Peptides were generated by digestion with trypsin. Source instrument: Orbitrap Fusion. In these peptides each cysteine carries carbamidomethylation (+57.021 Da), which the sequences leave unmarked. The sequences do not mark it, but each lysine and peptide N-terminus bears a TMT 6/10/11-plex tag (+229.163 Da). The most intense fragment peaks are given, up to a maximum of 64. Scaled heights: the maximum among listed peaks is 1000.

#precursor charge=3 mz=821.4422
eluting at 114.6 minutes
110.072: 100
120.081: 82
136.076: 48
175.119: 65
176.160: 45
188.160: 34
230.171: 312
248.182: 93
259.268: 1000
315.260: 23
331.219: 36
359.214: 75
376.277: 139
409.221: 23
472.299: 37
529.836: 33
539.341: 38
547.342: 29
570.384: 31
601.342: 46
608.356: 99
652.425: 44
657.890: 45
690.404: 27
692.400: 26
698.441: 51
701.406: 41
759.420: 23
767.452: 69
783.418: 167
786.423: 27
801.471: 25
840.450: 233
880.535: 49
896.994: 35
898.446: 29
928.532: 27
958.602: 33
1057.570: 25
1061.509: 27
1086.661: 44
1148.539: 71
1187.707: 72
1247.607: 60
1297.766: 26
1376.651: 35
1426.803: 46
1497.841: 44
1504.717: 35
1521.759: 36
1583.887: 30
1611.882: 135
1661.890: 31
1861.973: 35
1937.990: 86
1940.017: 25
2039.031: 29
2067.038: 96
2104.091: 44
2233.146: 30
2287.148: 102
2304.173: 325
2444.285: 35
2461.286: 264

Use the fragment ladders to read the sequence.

The precursor, m/z 821.4422 with charge state 3+, has neutral mass 2461.305 Da.

y ions, from the C-terminus, starting at water plus a proton (19.018):
y1 175.119: +156.101 = R
y3 409.221: +234.102 = possibly A + Y, or F + S, or H + P
y? 783.418: +374.197 = a stretch that the mass alone does not identify
y? 898.446: +115.028 = D
y? 1061.509: +163.063 = Y
y? 1148.539: +87.030 = S
y? 1247.607: +99.068 = V
y? 1376.651: +129.044 = E
y? 1504.717: +128.066 = Q
y? 1861.973: +357.256 = K(+229.16)
y? 2104.091: +242.118 = possibly E + L/I, or N + Q
Spacing between the final y ion and MH+: 358.22 = E with the terminal +229.16

b ladder as read from the N-terminus, with a proton (1.007) as the base:
b1 359.214: +358.207 = E with the terminal +229.16
b2 472.299: +113.085 = L/I
b3 601.342: +129.043 = E
b4 958.602: +357.260 = K(+229.16)
b5 1086.661: +128.059 = Q

Result: ELEKQEVSYD<gap 374.197><gap 234.102>R, incomplete where a mass is shown. Each L may be isoleucine.

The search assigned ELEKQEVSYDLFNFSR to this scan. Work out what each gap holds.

The gap of 374.197 is LFN, calculated 374.195.
The gap of 234.102 is FS, calculated 234.100.
Calculated mass 2461.289 Da; observed 2461.305 Da.

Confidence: 90%
Fragment matches: 120.081 -> immonium F | 136.076 -> immonium Y | 175.119 -> y1 | 230.171 -> cleaved tag | 331.219 -> a1 | 359.214 -> b1 | 409.221 -> y3 | 472.299 -> b2 | 601.342 -> b3 | 608.356 -> b6(2+) | 657.890 -> b7(2+) | 692.400 -> b8-H2O(2+) | 701.406 -> b8(2+) | 783.418 -> y6 | 840.450 -> b10(2+) | 896.994 -> b11(2+) | 898.446 -> y7 | 958.602 -> b4 | 1061.509 -> y8 | 1086.661 -> b5 | 1148.539 -> y9 | 1247.607 -> y10 | 1376.651 -> y11 | 1504.717 -> y12 | 1661.890 -> b10-H2O | 1861.973 -> y13 | 2104.091 -> y15